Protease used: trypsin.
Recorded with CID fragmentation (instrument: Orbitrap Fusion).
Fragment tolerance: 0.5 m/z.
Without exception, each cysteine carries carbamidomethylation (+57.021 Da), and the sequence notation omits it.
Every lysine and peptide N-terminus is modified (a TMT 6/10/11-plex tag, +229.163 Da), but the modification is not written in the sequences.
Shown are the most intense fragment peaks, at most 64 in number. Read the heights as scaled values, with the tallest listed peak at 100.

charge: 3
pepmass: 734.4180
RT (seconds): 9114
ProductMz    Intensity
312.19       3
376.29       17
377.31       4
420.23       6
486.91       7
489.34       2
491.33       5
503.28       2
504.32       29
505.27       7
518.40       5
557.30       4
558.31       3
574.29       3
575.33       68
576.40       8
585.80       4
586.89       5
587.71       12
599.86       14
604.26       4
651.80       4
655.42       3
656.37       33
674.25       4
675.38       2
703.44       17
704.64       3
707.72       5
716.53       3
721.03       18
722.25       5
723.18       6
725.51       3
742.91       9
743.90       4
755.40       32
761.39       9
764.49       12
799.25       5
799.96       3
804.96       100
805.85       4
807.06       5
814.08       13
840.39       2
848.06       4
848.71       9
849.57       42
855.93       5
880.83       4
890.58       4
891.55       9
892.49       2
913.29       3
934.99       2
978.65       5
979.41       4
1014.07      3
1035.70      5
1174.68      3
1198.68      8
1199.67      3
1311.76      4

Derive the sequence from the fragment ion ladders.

Precursor m/z 734.4180 at 3+ works out to 2200.232 Da neutral mass.

Reading the y ions from the C-terminus, with water plus a proton (19.018) as the start:
y1 376.29: +357.27 = K(+229.16)
y2 504.32: +128.03 = Q
y3 575.33: +71.01 = A
y? 761.39: +186.06 = possibly W, or A + D, or E + G, or S + V
y? 890.58: +129.19 = E
From: last y ion; to: whole peptide (MH+); difference: 1310.66 = residues not identified by this step

Starting from a proton (1.007), the b series reads from the N-terminus:
b2 491.33: +490.32 = possibly C(+57.02) + T, or F + N, or M(+15.99) + N, after taking off the terminal +229.16
b3 604.26: +112.93 = L/I
b4 703.44: +99.18 = V
b6 978.65: +275.21 = possibly C(+57.02) + D, or F + Q, or M(+15.99) + Q
b7 1035.70: +57.05 = G
b8 1198.68: +162.98 = Y
b9 1311.76: +113.08 = L/I

These singly charged ions give only part of the sequence: {490.32}LV{275.21}GYLE{186.06}AQK. L = Leu or Ile.

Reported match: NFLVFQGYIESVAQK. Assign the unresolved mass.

- (tmt)-NF: calculated 490.274, observed 490.32
- FQ: calculated 275.127, observed 275.21
- SV: calculated 186.100, observed 186.06
Its calculated mass is 2200.230 Da, and the precursor gives 2200.232.

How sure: 99%
Matched peaks:
804.96	b(12)-H2O++
575.33	y(3)+
849.57	b(13)++
656.37	b(9)++
755.40	b(11)-H2O++
504.32	y(2)+
721.03	b(10)++
703.44	b(4)+
376.29	y(1)+
599.86	b(8)++
814.08	b(12)++
764.49	b(11)++
761.39	y(5)+
1198.68	b(8)+
505.27	y(2)+ iso1
855.93	y(13)++
518.40	b(7)++
1035.70	b(7)+
491.33	b(2)+
978.65	b(6)+
890.58	y(6)+
377.31	y(1)+ iso1
1311.76	b(9)+
604.26	b(3)+
1199.67	b(8)+ iso1